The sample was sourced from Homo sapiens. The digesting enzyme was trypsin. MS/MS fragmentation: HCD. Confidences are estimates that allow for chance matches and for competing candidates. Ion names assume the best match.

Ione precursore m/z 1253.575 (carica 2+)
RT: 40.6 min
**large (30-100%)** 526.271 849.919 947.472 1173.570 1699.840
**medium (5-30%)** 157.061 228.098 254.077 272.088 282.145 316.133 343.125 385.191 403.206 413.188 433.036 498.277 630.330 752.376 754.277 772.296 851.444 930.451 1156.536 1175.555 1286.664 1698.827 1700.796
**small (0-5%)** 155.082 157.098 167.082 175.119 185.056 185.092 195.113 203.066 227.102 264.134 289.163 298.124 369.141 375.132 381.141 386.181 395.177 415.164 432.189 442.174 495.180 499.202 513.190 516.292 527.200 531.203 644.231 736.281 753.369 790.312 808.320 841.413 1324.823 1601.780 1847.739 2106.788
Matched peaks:
m/z 155.082: internal PG
m/z 157.098: internal PS-CO
m/z 167.082: internal PS-H2O
m/z 175.119: y1+
m/z 185.056: b2-H2O+
m/z 185.092: internal PS
m/z 195.113: internal PP
m/z 203.066: b2+
m/z 227.102: internal PE
m/z 264.134: internal PPS-H2O
m/z 272.088: b3-H2O+
m/z 282.145: internal PPS
m/z 289.163: y2+
m/z 298.124: internal PSM-H2O
m/z 316.133: internal PSM
m/z 343.125: b4-H2O+
m/z 386.181: y3-NH3+
m/z 403.206: y3+
m/z 413.188: internal PPSM
m/z 432.189: internal PGYN
m/z 498.277: y4-H2O+
m/z 516.292: y4+
m/z 526.271: internal PPSML
m/z 531.203: b6-H2O+
m/z 630.330: y5+
m/z 790.312: b9-H2O+
m/z 808.320: b9+
m/z 841.413: y15-NH3++
m/z 849.919: y15++
m/z 930.451: y8-NH3+
m/z 947.472: y8+
m/z 1156.536: y10-NH3+
m/z 1173.570: y10+
m/z 1286.664: y11+
m/z 1601.780: y14+
m/z 1698.827: y15+
m/z 1699.840: y15+ 13C
Suggested sequence: DSSASTMGAPPSMLPEPGYNINNR
ID confidence: 90%
Monoisotopic mass: 2505.1264 Da
Intensity explained: 77%
Measured neutral mass: 2505.135 Da
Order not fixed by the main ion series: D1-S2, S3-A9, P11-M13, P15-E16, P17-Y19